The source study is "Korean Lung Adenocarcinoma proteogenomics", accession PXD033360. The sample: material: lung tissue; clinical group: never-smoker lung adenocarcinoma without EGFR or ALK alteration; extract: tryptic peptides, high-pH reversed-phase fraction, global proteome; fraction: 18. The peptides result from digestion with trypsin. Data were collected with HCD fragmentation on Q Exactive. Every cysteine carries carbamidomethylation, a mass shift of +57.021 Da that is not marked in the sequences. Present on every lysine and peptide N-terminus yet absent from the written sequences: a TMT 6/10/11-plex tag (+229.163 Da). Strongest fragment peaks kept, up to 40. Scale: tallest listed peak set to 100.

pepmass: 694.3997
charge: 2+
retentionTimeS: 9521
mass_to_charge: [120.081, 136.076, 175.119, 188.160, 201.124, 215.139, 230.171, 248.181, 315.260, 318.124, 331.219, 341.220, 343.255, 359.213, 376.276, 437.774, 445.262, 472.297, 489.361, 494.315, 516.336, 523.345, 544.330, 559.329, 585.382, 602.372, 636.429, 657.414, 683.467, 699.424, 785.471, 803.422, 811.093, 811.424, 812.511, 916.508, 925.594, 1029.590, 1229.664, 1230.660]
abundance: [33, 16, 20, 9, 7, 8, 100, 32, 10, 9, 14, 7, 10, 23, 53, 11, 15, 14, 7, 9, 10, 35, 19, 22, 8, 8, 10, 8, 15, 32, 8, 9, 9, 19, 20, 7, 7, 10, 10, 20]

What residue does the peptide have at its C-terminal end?
R (arginine).

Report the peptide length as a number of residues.
The peptide has 9 residues.

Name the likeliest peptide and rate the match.
ELINLIQCR
Confidence: 99%
Could also be: none

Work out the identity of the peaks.
230.171 is intact tag | 699.424 is b4 | 359.213 is b1 | 175.119 is y1 | 812.511 is b5 | 331.219 is a1 | 472.297 is b2 | 1029.590 is y8 | 318.124 is y2-NH3 | 803.422 is y6 | 585.382 is b3 | 925.594 is b6 | 341.220 is int LIN | 916.508 is y7

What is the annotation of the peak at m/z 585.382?
The ion observed at m/z 585.382 is b3. It represents the first 3 residues (ELI), charge 1+.

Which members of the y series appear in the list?
y1, y6, y7 and y8.

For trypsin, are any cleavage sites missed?
Zero missed sites.